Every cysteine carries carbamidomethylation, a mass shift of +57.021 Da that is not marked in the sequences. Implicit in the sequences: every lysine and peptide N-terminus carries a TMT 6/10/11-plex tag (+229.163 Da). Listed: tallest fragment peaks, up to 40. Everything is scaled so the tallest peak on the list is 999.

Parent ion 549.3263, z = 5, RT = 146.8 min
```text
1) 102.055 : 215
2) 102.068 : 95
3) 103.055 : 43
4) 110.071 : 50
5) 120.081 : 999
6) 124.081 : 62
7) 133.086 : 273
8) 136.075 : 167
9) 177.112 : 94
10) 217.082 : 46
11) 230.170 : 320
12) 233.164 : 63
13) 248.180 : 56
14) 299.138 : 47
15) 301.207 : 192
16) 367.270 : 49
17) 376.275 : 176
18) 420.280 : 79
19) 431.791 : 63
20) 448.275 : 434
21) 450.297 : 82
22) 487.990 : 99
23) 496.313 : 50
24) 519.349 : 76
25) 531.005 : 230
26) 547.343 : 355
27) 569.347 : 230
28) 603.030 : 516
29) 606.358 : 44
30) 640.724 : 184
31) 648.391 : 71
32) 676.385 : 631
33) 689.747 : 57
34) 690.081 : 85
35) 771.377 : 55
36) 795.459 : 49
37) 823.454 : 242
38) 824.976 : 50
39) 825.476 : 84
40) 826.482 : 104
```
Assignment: AFVEFLTDEIKEEKK 0.99
Theoretical neutral mass: 2741.6027 Da; Cleavages seen: 14 of 14; Protein match: Complement component 1 Q subcomponent-binding protein, mitochondrial (C1qbp, O35658); Protein's organism: Mus musculus; Neutral mass: 2741.595 Da
Annotation:
376.275: y1
367.270: y2++
431.791: y3++
496.313: y4++
450.297: y5+++
487.990: y6+++
531.005: y7+++
569.347: y8+++
603.030: y9+++
640.724: y10+++
689.747: y11+++
301.207: b1
448.275: b2
547.343: b3
676.385: b4
823.454: b5
420.280: a2
519.349: a3
648.391: a4
795.459: a5
217.082: int(TD)
102.055: E immonium
120.081: F immonium
230.170: cleaved tag
690.081: y11+++ isotope

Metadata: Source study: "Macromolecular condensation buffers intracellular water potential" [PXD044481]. The material is from Mus musculus. Sample conditions: material: primary lung fibroblasts; tmt channels: control, hypoosmotic, hyperosmotic, low temperature, high temperature (duplicates) mixed in one run. Cleavage enzyme: trypsin. Acquired on Q Exactive with HCD.